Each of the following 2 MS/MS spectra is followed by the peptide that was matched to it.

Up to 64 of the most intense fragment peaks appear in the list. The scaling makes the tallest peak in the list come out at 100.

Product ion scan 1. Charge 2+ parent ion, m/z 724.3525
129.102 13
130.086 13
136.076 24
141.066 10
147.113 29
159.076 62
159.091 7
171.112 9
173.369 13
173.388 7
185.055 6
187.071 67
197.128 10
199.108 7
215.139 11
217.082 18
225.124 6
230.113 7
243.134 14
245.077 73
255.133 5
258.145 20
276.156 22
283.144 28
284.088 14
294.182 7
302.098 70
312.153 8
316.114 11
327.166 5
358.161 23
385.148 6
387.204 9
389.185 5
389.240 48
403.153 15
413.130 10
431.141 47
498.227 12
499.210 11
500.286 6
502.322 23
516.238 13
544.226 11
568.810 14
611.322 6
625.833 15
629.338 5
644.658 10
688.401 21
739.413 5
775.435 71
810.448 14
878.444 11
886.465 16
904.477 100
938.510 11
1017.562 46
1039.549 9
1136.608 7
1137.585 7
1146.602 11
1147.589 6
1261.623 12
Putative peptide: DADELESWILEK
Probability: 99%
Molecular formula: C64H98N14O24
Cleavages seen: 10 of 11
Order not fixed by the main ion series: D1-A2
Assignments:
mz,ion
129.102,y(1)-H2O
130.086,y(1)-NH3
147.113,y(1)
159.076,a(2)
159.091,imm W
187.071,b(2)
215.139,internal EL-CO
217.082,internal ES
225.124,internal EL-H2O
243.134,internal EL
245.077,internal DE
258.145,y(2)-H2O
276.156,y(2)
284.088,b(3)-H2O
302.098,b(3)
316.114,internal ADE
358.161,internal DEL
387.204,internal SWI
389.240,y(3)
413.130,b(4)-H2O
431.141,b(4)
500.286,internal SWIL
502.322,y(4)
544.226,b(5)
688.401,y(5)
775.435,y(6)
886.465,y(7)-H2O
904.477,y(7)
1017.562,y(8)
1146.602,y(9)
1261.623,y(10)

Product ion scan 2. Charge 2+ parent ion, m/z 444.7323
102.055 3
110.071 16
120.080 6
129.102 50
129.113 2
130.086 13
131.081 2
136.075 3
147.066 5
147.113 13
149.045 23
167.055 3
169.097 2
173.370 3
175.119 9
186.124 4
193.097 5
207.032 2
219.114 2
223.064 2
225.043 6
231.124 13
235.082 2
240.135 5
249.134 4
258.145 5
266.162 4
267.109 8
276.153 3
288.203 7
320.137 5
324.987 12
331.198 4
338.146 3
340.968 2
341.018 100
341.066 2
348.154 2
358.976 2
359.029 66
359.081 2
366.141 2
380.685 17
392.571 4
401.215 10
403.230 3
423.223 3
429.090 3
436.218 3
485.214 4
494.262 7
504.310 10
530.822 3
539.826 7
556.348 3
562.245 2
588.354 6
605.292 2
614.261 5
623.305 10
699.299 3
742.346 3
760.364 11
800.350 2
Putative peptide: KHEAFEK
Probability: 99%
Molecular formula: C40H61N11O12
Cleavages seen: 6 of 6
Order not fixed by the main ion series: none
Assignments:
mz,ion
102.055,imm E
110.071,imm H
120.080,imm F
129.102,y(1)-H2O
130.086,y(1)-NH3
147.113,y(1)
249.134,b(2)-NH3
258.145,y(2)-H2O
266.162,b(2)
276.153,y(2)
320.137,internal HEA-H2O
338.146,internal HEA
348.154,internal EAF
380.685,y(6)++
423.223,y(3)
436.218,precursor-NH3++
485.214,internal HEAF
494.262,y(4)
605.292,y(5)-H2O
623.305,y(5)
742.346,b(6)
760.364,y(6)

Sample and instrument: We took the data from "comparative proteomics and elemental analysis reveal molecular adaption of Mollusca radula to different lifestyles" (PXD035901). Species of origin: Acyrthosiphon pisum. Conditions of this sample: material: radula. The enzyme used for digestion was trypsin. Acquisition details: instrument LTQ Orbitrap Velos, fragmentation HCD.